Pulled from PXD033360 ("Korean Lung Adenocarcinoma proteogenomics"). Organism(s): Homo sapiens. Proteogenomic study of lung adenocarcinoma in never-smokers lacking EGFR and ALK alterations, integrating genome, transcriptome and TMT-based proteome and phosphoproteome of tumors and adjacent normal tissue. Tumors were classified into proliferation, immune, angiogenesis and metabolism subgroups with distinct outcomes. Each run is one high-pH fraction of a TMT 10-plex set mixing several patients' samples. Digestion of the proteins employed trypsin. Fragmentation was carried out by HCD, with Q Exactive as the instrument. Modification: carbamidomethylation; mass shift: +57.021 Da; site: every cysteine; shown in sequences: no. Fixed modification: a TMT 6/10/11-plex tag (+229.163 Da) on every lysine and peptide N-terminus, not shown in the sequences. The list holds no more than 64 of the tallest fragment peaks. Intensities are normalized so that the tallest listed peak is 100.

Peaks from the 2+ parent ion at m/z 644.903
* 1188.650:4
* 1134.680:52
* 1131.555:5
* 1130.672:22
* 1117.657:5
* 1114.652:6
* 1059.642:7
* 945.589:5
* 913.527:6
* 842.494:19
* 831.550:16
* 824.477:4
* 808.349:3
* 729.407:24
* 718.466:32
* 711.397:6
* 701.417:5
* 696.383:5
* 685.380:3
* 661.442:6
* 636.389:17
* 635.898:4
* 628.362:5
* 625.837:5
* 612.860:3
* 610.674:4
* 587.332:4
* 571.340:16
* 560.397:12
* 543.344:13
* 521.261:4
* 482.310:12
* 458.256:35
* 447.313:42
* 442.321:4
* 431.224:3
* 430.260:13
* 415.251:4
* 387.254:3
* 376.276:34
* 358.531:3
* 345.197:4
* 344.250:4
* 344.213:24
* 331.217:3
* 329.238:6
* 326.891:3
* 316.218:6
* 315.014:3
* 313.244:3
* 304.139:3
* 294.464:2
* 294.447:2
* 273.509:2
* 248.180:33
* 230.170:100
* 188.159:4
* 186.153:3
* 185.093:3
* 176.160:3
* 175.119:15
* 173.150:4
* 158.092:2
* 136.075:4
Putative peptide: NNLGTIAK, almost certain, 99%
Calculated mass: 1287.7916 Da; Matched intensity: 63%; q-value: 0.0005; Measured neutral mass: 1287.791 Da; Termini: one end was not made by the enzyme; Residues the ladder does not order: none
Matched peaks:
y1 +K 376.276
y2 +A 447.313
y3 +I 560.397
y4 +T 661.442
y5 +G 718.466
y6 +L 831.550
y7 +N 945.589
b1 +N 344.213
b2 +N 458.256
b3 +L 571.340
b4 +G 628.362
b5 +T 729.407
b6 +I 842.494
b7 +A 913.527
b5-H2O 711.397
b6-H2O 824.477
a1 316.218
a2 430.260
a3 543.344
a5 701.417
precursor-H2O(2+) 635.898
precursor-NH3(2+) 636.389
whole tag 230.170